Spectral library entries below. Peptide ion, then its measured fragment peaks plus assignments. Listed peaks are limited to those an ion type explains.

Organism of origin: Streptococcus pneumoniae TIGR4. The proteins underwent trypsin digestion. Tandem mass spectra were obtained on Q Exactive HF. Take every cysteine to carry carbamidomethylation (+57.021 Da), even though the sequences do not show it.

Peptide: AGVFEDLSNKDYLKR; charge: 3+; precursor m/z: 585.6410
157.098 9 internal-GV
175.119 100 y1
183.113 20 internal-LS-H2O
200.138 9 a3
201.123 28 internal-LS
219.150 34 internal-VF-CO
228.135 40 b3
245.077 23 internal-ED
247.143 11 internal-VF
249.122 68 internal-FE-CO
277.118 41 internal-FE
303.215 23 y2
392.148 92 internal-FED
416.297 18 y3
445.208 11 internal-SNKD
503.770 13 y8-NH3 2+
512.286 32 y8 2+
568.823 33 y9 2+
579.359 87 y4
626.338 45 y10 2+
677.356 10 y5-NH3
681.853 23 y11-H2O 2+
682.349 26 y11-NH3 2+
690.858 52 y11 2+
694.391 76 y5
755.891 13 y12-NH3 2+
764.399 84 y12 2+
822.485 40 y6
936.523 58 y7
1006.541 20 y8-NH3
1023.561 95 y8
1251.676 38 y10
1380.707 13 y11
Confidence in the match: 99%

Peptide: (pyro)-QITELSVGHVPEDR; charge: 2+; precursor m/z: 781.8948
110.072 11 immonium H
175.120 41 y1
195.086 9 internal-GH
197.126 7 a2
213.085 20 internal-TE-H2O
231.097 35 internal-TE
290.143 25 y2
308.160 23 b3-H2O
326.166 32 b3
381.185 7 internal-SVGH
437.198 23 b4-H2O
455.214 44 b4
499.214 11 y4-NH3
516.243 100 y4
568.298 11 b5
615.306 20 y5
637.327 10 b12 2+
655.327 14 b6
752.365 13 y6
809.397 55 y7
908.451 26 y8
948.468 12 b9
995.482 50 y9
1108.554 14 y10
1237.596 7 y11
Confidence in the match: 99%

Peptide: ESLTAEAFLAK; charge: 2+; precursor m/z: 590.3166
86.097 100 immonium L/I
102.056 13 a1
120.082 9 immonium F
129.103 14 y1-H2O
130.087 8 y1-NH3
187.145 11 internal-LT-CO
189.087 13 a2
199.071 31 b2-H2O
200.140 4 y2-H2O
215.139 14 internal-LT
217.081 18 b2
218.151 30 y2
219.115 6 internal-AF
261.159 5 internal-FL
272.124 13 internal-AEA
312.154 11 b3-H2O
331.231 21 y3
332.194 8 internal-AFL
348.156 11 internal-EAF
413.202 17 b4-H2O
419.192 7 internal-AEAF
478.301 14 y4
549.340 22 y5
660.375 5 y6-H2O
678.378 28 y6
749.418 33 y7
850.471 22 y8
Confidence in the match: 99%

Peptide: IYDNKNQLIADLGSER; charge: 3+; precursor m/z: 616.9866
136.075 68 immonium Y
175.119 40 y1
249.160 46 a2
277.154 20 b2
448.214 32 y4
561.302 100 y5
676.331 45 y6
747.367 88 y7
860.441 53 y8
876.420 19 b7
973.521 21 y9
1215.647 14 y11
Confidence in the match: 99%